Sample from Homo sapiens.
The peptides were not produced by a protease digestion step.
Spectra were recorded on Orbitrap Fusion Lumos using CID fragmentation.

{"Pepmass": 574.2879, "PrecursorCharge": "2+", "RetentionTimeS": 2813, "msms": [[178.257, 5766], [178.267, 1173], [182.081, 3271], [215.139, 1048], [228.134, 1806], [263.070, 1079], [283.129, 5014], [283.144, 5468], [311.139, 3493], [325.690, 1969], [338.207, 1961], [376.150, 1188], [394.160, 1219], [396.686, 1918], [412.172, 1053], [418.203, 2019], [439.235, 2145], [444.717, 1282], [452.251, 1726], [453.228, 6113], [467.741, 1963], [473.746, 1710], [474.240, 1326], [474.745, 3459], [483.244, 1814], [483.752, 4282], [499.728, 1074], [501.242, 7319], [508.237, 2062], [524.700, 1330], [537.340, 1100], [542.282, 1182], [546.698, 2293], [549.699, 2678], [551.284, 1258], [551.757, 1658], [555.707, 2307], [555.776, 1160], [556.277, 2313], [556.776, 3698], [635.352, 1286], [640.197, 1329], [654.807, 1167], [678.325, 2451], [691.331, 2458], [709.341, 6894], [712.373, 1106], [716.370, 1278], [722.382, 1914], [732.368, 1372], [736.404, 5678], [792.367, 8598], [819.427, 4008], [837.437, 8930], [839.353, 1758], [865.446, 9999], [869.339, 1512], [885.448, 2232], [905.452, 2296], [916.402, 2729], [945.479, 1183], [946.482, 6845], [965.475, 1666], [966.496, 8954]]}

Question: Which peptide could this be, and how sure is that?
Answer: YFKPTVETY
Match probability: 0.99
Next best: none

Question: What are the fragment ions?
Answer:
- 182.081: y1
- 283.129: y2
- 283.144: a2
- 311.139: b2
- 394.160: y3-18
- 412.172: y3
- 439.235: b3
- 474.745: b8-18^2+
- 483.752: b8^2+
- 691.331: y6-18
- 709.341: y6
- 736.404: b6
- 819.427: y7-18
- 837.437: y7
- 865.446: b7
- 966.496: b8

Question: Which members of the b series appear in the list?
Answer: b2, b3, b6, b7 and b8.

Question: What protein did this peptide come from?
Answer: Tigger transposable element-derived protein 1 (TIGD1, Q96MW7), residues 279 to 287.